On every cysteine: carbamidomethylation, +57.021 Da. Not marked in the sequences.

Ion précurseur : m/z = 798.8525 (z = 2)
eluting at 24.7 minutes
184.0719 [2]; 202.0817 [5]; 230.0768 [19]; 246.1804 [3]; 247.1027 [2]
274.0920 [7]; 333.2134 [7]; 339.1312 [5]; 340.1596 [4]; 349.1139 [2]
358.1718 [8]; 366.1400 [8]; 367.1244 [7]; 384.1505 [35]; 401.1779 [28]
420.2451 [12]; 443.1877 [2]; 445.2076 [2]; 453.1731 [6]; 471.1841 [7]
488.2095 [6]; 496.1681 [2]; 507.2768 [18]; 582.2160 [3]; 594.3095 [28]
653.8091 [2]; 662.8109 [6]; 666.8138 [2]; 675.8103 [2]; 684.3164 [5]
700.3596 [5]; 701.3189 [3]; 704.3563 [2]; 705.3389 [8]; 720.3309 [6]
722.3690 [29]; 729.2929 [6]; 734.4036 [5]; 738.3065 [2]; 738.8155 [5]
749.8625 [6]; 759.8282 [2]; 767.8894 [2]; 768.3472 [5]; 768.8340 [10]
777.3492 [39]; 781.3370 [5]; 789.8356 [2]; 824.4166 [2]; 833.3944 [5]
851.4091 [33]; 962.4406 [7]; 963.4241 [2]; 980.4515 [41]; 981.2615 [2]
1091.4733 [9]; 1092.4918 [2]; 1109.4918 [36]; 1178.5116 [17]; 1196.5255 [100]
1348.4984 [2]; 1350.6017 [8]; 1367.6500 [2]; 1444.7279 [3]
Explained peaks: 246.1804 y2 +VK | 333.2134 y3 +S | 420.2451 y4 +S | 507.2768 y5 +S | 594.3095 y6 +S | 722.3690 y7 +Q | 851.4091 y8 +E | 980.4515 y9 +E | 1109.4918 y10 +E | 1196.5255 y11 +S | 684.3164 y12++ +K[Carbamyl] | 230.0768 b2 +ND | 401.1779 b3 +K[Carbamyl] | 488.2095 b4 +S | 704.3563 y7-H2O | 705.3389 y7-NH3 | 833.3944 y8-H2O | 962.4406 y9-H2O | 963.4241 y9-NH3 | 1178.5116 y11-H2O | 1350.6017 y12-NH3 | 675.8103 y12-NH3++ | 384.1505 b3-NH3 | 471.1841 b4-NH3 | 202.0817 a2
Candidate peptides:
1) NDK[Carbamyl]SEEEQSSSSVK (70%)
2) [Carbamyl]-NDKSEEEQSSSSVK (25%)
Positional isomers that this scan does not fully resolve.
From protein: Heterogeneous nuclear ribonucleoproteins C1/C2 (HNRNPC, P07910)
Organism: Homo sapiens
Observed mass: 1595.690 Da

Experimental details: The material is from Homo sapiens. Sample details: material: cell lysate tryptic digest; method: 1D RP UHPLC-MS/MS, 240 min gradient. The protein sample was treated with trypsin for digestion. Acquired with HCD fragmentation.